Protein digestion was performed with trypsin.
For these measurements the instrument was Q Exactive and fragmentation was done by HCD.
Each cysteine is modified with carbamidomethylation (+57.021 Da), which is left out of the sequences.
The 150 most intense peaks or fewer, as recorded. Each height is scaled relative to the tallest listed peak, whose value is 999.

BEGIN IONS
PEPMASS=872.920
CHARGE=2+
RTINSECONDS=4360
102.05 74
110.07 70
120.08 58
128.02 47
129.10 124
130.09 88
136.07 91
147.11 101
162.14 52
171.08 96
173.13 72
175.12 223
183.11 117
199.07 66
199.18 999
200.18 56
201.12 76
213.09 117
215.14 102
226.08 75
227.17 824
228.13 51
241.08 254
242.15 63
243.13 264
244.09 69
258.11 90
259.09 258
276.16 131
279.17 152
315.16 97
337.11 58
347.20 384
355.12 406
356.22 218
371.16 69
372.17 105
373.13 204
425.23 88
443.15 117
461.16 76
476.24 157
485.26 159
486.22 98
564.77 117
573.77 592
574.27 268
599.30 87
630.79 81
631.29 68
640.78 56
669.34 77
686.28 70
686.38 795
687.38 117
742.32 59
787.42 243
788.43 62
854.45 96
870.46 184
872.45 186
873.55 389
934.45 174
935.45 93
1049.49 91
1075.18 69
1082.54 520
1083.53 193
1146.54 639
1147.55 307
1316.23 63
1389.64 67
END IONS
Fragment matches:
| m/z | ion |
|---|---|
| 175.12 | y1 +R |
| 276.16 | y2 +T |
| 347.20 | y3 +A |
| 476.24 | y4 +E |
| 686.38 | y6 +PL |
| 787.42 | y7 +T |
| 1049.49 | y9 +DM[Oxidation] |
| 1146.54 | y10 +P |
| 573.77 | y10(2+) |
| 630.79 | y11(2+) +N |
| 1389.64 | y12 +E |
| 227.17 | b2 +LL |
| 356.22 | b3 +E |
| 485.26 | b4 +E |
| 599.30 | b5 +N |
| 1082.54 | y10-CH4SO |
| 564.77 | y10-H2O(2+) |
| 199.18 | a2 |
| 213.09 | PD internal |
| 215.14 | LE-CO internal |
| 226.08 | EN-H2O internal |
| 241.08 | EE-H2O internal |
| 243.13 | LE internal |
| 244.09 | EN internal |
| 259.09 | EE internal |
| 355.12 | EEN-H2O internal |
| 372.17 | LEE internal |
| 373.13 | EEN internal |
| 461.16 | PDM[Oxidation]T internal |
| 486.22 | LEEN internal |
| 102.05 | imm E |
| 200.18 | a2 iso1 |
| 574.27 | y10(2+) iso1 |
| 687.38 | y6 iso1 |
| 788.43 | y7 iso1 |
| 1147.55 | y10 iso1 |
What it could be:
- LLEENPDM[Oxidation]TPLEATR | 99%
PTMs: oxidation on M8
Theoretical neutral mass: 1743.8349 Da
Matched intensity: 72%
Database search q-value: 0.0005
Precursor neutral mass: 1743.825 Da